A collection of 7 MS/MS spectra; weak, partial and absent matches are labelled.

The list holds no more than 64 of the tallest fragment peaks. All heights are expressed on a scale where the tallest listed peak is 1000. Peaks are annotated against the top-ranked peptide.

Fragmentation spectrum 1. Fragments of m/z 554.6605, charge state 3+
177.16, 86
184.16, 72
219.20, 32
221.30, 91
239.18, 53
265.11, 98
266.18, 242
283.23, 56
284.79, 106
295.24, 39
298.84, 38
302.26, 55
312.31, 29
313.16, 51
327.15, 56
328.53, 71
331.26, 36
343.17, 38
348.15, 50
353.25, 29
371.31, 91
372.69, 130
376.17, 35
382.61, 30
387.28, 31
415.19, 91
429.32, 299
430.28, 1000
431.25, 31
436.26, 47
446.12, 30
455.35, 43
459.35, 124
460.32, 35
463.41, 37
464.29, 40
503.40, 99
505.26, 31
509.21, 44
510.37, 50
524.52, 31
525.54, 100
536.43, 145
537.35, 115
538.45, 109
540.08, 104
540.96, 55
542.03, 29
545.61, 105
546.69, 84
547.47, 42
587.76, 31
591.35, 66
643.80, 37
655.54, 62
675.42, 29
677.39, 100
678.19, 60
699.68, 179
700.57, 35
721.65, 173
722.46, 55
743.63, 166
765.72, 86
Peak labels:
mz,ion
372.69,b5++
376.17,y1
430.28,b2 or b6++
459.35,y2-H2O
503.40,y7++
Peptide candidates:
  (+229.16)-AEVQSN(+0.98)RGLTK(+229.16) (confidence 20%)
  (+229.16)-LRRPGC(+57.02)RC(+57.02)K(+229.16) isolated at M+1 (confidence 5%)
  (+229.16)-AEVQSNRGLTK(+229.16) isolated at M+1 (confidence 5%)
  something unlisted (confidence 70%)

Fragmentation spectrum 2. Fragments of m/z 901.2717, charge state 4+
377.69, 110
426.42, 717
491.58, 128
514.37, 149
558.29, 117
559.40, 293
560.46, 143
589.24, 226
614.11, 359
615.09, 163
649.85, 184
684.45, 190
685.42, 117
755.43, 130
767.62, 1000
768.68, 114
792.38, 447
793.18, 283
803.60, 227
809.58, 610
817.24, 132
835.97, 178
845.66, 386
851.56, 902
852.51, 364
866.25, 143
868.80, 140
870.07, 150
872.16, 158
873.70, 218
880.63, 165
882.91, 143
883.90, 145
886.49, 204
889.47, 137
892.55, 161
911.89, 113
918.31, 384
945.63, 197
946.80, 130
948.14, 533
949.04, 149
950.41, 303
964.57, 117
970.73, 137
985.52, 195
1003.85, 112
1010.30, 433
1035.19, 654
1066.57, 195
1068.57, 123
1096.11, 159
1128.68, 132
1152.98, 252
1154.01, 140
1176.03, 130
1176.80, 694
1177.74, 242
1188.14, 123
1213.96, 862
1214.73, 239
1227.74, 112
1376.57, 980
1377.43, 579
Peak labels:
mz,ion
377.69,y5++
426.42,y6++
514.37,a3
684.45,b5
792.38,b14++
817.24,y11++
845.66,y12++
851.56,y6
852.51,y6 isotope
868.80,y21+++
880.63,b7-H2O
945.63,y14++
948.14,b17-H2O++
964.57,y7
985.52,b18++
1010.30,y15++
1035.19,b19++
1066.57,y16++
1128.68,b9
1152.98,y18++
1176.80,y9
1177.74,y9 isotope
1188.14,y19++
1213.96,b20++
1227.74,b10
1376.57,b23++
Peptide candidates:
  (+229.16)-LQAAATLTEVAN(+0.98)GIESLGVK(+229.16)PDLPPPPSK(+229.16) (confidence 95%)
Mass error: -0.3 ppm

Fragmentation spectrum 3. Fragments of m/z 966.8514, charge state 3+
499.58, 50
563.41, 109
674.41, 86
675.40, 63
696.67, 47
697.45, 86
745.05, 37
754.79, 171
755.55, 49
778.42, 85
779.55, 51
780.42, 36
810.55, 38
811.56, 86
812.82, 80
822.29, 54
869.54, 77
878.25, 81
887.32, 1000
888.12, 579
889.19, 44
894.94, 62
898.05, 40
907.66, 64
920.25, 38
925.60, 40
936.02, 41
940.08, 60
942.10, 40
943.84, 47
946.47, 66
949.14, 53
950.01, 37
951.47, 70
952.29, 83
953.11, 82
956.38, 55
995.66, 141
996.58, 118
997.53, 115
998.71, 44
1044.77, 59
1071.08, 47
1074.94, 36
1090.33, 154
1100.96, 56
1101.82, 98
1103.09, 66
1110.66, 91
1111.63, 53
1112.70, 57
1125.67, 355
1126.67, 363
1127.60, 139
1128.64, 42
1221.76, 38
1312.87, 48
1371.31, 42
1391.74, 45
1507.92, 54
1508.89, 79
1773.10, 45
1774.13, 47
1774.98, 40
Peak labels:
mz,ion
563.41,b7++
674.41,b4
697.45,y4
754.79,y12++
810.55,y5
811.56,b5
878.25,y15-H2O++
887.32,y15++
942.10,y16-H2O++
952.29,b15++
995.66,y7
1110.66,y8
1111.63,y8 isotope
1112.70,y18++
1125.67,b7
1221.76,y9-NH3
1507.92,y12
1773.10,y15
1774.13,y15 isotope
Peptide candidates:
  (+229.16)-SIMIHWQPPAPATQN(+0.98)GQITGYK(+229.16) isolated at M+1 (confidence 30%)
  something unlisted (confidence 70%)

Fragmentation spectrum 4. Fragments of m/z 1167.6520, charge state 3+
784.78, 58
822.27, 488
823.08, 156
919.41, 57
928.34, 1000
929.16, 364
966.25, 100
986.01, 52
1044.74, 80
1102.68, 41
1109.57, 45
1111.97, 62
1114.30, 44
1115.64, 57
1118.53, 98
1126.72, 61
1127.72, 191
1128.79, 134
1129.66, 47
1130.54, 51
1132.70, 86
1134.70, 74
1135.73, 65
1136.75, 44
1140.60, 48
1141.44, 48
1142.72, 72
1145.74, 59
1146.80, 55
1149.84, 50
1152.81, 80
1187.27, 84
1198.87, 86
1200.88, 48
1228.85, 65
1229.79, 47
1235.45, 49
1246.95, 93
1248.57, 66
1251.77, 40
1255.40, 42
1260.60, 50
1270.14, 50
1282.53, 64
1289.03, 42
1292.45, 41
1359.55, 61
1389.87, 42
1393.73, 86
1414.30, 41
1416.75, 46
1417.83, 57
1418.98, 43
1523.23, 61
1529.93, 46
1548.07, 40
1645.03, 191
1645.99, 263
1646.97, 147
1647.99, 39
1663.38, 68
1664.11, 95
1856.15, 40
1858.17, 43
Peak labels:
mz,ion
784.78,b5
1044.74,b7
1127.72,y19++ or b8-H2O
1145.74,b8
1235.45,b19++
1246.95,b9
1529.93,b12
1645.03,b13
1856.15,y15
Peptide candidates:
  (+229.16)-LISLQMETTGLIDPDSK(+229.16)APLTVVQ(+0.98)SIDR isolated at M+1 (confidence 85%)
  something unlisted (confidence 15%)

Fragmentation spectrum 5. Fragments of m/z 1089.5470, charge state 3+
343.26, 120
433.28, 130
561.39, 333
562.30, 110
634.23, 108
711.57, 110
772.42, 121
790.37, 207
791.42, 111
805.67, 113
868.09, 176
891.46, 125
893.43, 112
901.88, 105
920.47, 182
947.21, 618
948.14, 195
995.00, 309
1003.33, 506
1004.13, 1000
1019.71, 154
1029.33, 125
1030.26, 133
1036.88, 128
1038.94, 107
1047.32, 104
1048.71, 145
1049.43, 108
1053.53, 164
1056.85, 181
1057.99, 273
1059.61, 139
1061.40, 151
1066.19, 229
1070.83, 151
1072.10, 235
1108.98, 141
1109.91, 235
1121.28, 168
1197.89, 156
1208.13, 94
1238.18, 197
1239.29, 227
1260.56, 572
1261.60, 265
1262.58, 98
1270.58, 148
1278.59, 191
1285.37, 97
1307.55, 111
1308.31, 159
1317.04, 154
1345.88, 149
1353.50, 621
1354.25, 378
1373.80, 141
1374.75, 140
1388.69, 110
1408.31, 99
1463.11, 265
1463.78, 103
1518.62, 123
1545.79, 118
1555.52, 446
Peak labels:
mz,ion
343.26,b1
561.39,b3
562.30,b3 isotope
634.23,y7
772.42,y9-H2O
790.37,y9
791.42,y9 isotope
947.21,y16++
995.00,b14++
1003.33,y17++
1048.71,y11
1061.40,y18++
1109.91,b16++
1260.56,b10
1261.60,b10 isotope
1278.59,y13
1317.04,b20++
1353.50,y24++
1373.80,b11
1374.75,b11 isotope
Peptide candidates:
  (+229.16)-LAFPGETLSDIPC(+57.02)K(+229.16)TEEEGVGC(+57.02)GGAGR isolated at M+1 (confidence 90%)

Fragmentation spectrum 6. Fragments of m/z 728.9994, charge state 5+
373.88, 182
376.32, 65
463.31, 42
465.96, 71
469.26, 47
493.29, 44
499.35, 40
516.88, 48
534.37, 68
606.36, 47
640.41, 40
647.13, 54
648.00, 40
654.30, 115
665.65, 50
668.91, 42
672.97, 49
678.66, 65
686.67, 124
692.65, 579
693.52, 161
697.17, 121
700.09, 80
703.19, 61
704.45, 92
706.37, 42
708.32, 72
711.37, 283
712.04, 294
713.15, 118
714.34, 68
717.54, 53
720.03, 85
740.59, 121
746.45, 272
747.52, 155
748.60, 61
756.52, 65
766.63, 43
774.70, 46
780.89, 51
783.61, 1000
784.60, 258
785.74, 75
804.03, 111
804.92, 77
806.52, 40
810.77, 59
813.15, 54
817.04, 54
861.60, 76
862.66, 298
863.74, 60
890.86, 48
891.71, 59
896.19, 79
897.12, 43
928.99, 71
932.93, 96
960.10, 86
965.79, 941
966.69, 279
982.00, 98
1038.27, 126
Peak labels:
mz,ion
373.88,y5++
376.32,y1
463.31,y2
534.37,y3
692.65,y17+++
704.45,b12++
711.37,y11++
746.45,y5
747.52,y5 isotope
783.61,b14++ or y20+++
804.03,y13++
862.66,b23+++
960.10,b17++
965.79,b26+++
1038.27,y17++
Peptide candidates:
  (+229.16)-TARPFGAPPPADSAPQQN(+0.98)GQPLRPLVPDASK(+229.16) isolated at M+1 (confidence 85%)
  something unlisted (confidence 15%)

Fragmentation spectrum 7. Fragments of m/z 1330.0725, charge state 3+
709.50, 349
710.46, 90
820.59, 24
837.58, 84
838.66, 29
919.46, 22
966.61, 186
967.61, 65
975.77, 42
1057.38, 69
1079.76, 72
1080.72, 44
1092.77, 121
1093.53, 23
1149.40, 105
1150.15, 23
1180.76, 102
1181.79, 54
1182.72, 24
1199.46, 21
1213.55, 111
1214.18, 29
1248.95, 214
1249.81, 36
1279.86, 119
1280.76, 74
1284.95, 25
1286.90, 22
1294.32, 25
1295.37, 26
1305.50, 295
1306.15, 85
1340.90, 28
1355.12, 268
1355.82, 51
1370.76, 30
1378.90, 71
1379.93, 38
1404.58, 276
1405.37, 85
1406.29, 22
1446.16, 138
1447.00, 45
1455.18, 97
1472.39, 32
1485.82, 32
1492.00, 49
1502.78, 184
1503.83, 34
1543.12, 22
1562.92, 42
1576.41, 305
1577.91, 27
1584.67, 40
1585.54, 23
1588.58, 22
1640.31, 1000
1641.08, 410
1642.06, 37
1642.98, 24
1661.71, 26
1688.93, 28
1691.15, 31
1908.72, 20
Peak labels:
mz,ion
709.50,y6
710.46,y6 isotope
837.58,y7
838.66,y7 isotope
966.61,y8
967.61,y8 isotope
1079.76,y9
1080.72,y9 isotope
1149.40,b15++
1180.76,y10
1181.79,y10 isotope
1213.55,b16++
1248.95,b17++
1279.86,y11
1280.76,y11 isotope
1305.50,b18++
1355.12,b19++
1378.90,y12
1379.93,y12 isotope
1404.58,b20++
1455.18,b21++
1492.00,y13
1502.78,b22-H2O++
1562.92,y14
1576.41,b23++
1640.31,b24++
1688.93,b25++
1691.15,y15
Peptide candidates:
  (+229.16)-YLC(+57.02)DEQ(+0.98)K(+229.16)ELQALYALQALVVTLEQPPNLLR (confidence 45%)
  (+229.16)-YLC(+57.02)DEQK(+229.16)ELQ(+0.98)ALYALQALVVTLEQPPNLLR (confidence 40%)
  something unlisted (confidence 15%)

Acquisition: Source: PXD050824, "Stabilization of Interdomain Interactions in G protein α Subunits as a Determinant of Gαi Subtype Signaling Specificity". This sample is of Homo sapiens origin. Proximity-labeling proteomics compared the interaction partners of the closely related G protein subunits Gαi1 and Gαi2 to explain why Gαi1 engages targets such as PDZ-RhoGEF more strongly. Labeled proteins were digested on bead, multiplexed with TMT 11-plex and fractionated, so each run mixes all conditions. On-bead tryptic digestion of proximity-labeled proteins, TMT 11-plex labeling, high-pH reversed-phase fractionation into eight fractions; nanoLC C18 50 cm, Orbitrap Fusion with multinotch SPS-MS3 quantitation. Digestion of the proteins employed trypsin. Fragmentation: CID; instrument: Orbitrap Fusion. The fragment scans are low resolution (about ±0.5 m/z).